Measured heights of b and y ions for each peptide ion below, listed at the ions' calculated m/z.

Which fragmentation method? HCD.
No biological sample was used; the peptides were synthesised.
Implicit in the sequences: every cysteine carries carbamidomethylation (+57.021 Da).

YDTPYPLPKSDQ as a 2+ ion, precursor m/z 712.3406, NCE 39
peak 147.0764 / 13 [y1]
peak 262.1034 / 3 [y2]
peak 279.0975 / 52 [b2]
peak 349.1354 / 5 [y3]
peak 380.1452 / 6 [b3]
peak 392.7136 / 3 [y7^2]
peak 477.2303 / 9 [y4]
peak 574.2831 / 100 [y5]
peak 687.3672 / 7 [y6]
peak 784.4199 / 20 [y7]
peak 947.4833 / 4 [y8]
peak 1044.5360 / 2 [y9]

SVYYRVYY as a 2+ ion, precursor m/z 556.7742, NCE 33
peak 182.0812 / 8 [y1]
peak 187.1077 / 14 [b2]
peak 345.1445 / 4 [y2]
peak 600.3140 / 9 [y4]
peak 669.3355 / 7 [b5]
peak 763.3774 / 32 [y5]
peak 768.4039 / 6 [b6]
peak 926.4407 / 100 [y6]
peak 931.4672 / 4 [b7]

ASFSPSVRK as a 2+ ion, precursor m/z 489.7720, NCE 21
peak 147.1128 / 3 [y1]
peak 159.0764 / 11 [b2]
peak 293.6872 / 8 [y5^2]
peak 303.2139 / 2 [y2]
peak 306.1448 / 8 [b3]
peak 337.2032 / 18 [y6^2]
peak 393.1768 / 28 [b4]
peak 410.7374 / 72 [y7^2]
peak 454.2534 / 31 [y8^2]
peak 586.3671 / 100 [y5]
peak 673.3992 / 45 [y6]
peak 820.4676 / 19 [y7]
peak 832.4312 / 3 [b8]

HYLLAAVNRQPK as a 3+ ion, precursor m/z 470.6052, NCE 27
peak 147.1128 / 3 [y1]
peak 244.1656 / 17 [y2]
peak 299.6710 / 2 [b5^2]
peak 301.1295 / 39 [b2]
peak 321.6877 / 3 [y5^2]
peak 335.1896 / 2 [b6^2]
peak 371.2219 / 8 [y6^2]
peak 372.2242 / 1 [y3]
peak 406.7405 / 8 [y7^2]
peak 414.2136 / 11 [b3]
peak 442.2591 / 14 [y8^2]
peak 498.8011 / 23 [y9^2]
peak 519.7958 / 8 [b9^2]
peak 527.2977 / 15 [b4]
peak 555.3431 / 84 [y10^2]
peak 583.8251 / 26 [b10^2]
peak 598.3348 / 23 [b5]
peak 632.3515 / 2 [b11^2]
peak 636.8748 / 100 [y11^2]
peak 642.3682 / 33 [y5]
peak 669.3719 / 26 [b6]
peak 741.4366 / 13 [y6]
peak 768.4403 / 2 [b7]
peak 812.4737 / 11 [y7]
peak 883.5108 / 13 [y8]
peak 996.5949 / 5 [y9]

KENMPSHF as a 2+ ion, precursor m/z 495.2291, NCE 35
peak 166.0863 / 55 [y1]
peak 258.1448 / 10 [b2]
peak 303.1452 / 68 [y2]
peak 372.1878 / 6 [b3]
peak 390.1772 / 26 [y3]
peak 412.6896 / 13 [b7^2]
peak 487.2299 / 100 [y4]
peak 503.2282 / 16 [b4]
peak 600.2810 / 10 [b5]
peak 618.2704 / 13 [y5]
peak 687.3130 / 39 [b6]
peak 732.3134 / 26 [y6]
peak 824.3719 / 3 [b7]
peak 861.3560 / 23 [y7]

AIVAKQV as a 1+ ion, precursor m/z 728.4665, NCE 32
peak 185.1284 / 53 [b2]
peak 246.1448 / 21 [y2]
peak 284.1969 / 100 [b3]
peak 355.2340 / 42 [b4]
peak 374.2398 / 39 [y3]
peak 445.2769 / 28 [y4]
peak 483.3289 / 13 [b5]
peak 544.3453 / 12 [y5]
peak 611.3875 / 57 [b6]

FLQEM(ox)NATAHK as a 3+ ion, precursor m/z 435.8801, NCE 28
peak 147.1128 / 21 [y1]
peak 228.6319 / 11 [y4^2]
peak 261.1598 / 55 [b2]
peak 264.1505 / 9 [y5^2]
peak 284.1717 / 36 [y2]
peak 355.2088 / 32 [y3]
peak 389.2183 / 17 [b3]
peak 394.6896 / 17 [y7^2]
peak 456.2565 / 100 [y4]
peak 459.2109 / 17 [y8^2]
peak 518.2609 / 11 [b4]
peak 523.2402 / 81 [y9^2]
peak 527.2936 / 38 [y5]
peak 579.7822 / 74 [y10^2]
peak 641.3365 / 23 [y6]
peak 665.2963 / 13 [b5]
peak 779.3392 / 19 [b6]
peak 788.3719 / 17 [y7]
peak 917.4146 / 28 [y8]

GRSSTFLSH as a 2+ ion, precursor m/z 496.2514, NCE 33
peak 156.0768 / 100 [y1]
peak 214.1299 / 2 [b2]
peak 243.1088 / 33 [y2]
peak 356.1928 / 3 [y3]
peak 489.2416 / 6 [b5]
peak 503.2613 / 1 [y4]
peak 636.3100 / 26 [b6]
peak 749.3940 / 26 [b7]
peak 778.3730 / 2 [y7]
peak 836.4261 / 30 [b8]

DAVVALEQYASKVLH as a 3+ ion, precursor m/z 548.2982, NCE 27
peak 156.0768 / 22 [y1]
peak 187.0713 / 29 [b2]
peak 269.1608 / 4 [y2]
peak 286.1397 / 35 [b3]
peak 385.2082 / 6 [b4]
peak 456.2453 / 5 [b5]
peak 473.2613 / 4 [y8^2]
peak 537.7825 / 12 [y9^2]
peak 583.3562 / 4 [y5]
peak 594.3246 / 27 [y10^2]
peak 629.8431 / 79 [y11^2]
peak 654.3933 / 5 [y6]
peak 679.3774 / 100 [y12^2]
peak 728.9116 / 26 [y13^2]
peak 817.4567 / 8 [y7]
peak 945.5153 / 4 [y8]
peak 1074.5579 / 3 [y9]

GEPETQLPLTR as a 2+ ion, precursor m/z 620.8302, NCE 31
peak 175.1190 / 9 [y1]
peak 187.0713 / 9 [b2]
peak 276.1666 / 3 [y2]
peak 284.1241 / 3 [b3]
peak 389.2507 / 2 [y3]
peak 413.1667 / 2 [b4]
peak 414.7505 / 2 [y7^2]
peak 486.3035 / 61 [y4]
peak 527.7982 / 100 [y9^2]
peak 599.3875 / 26 [y5]
peak 642.2729 / 1 [b6]
peak 727.4461 / 21 [y6]
peak 755.3570 / 1 [b7]
peak 828.4938 / 57 [y7]
peak 957.5364 / 18 [y8]
peak 1054.5891 / 20 [y9]

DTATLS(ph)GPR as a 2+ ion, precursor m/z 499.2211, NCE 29
peak 175.1190 / 51 [y1]
peak 217.0819 / 98 [b2]
peak 272.1717 / 13 [y2]
peak 288.1190 / 8 [b3]
peak 305.1414 / 10 [y5^2]
peak 329.1932 / 80 [y3]
peak 355.6653 / 10 [y6^2]
peak 389.1667 / 16 [b4]
peak 391.1838 / 11 [y7^2]
peak 496.1915 / 49 [y4]
peak 609.2756 / 25 [y5]
peak 710.3233 / 100 [y6]
peak 781.3604 / 88 [y7]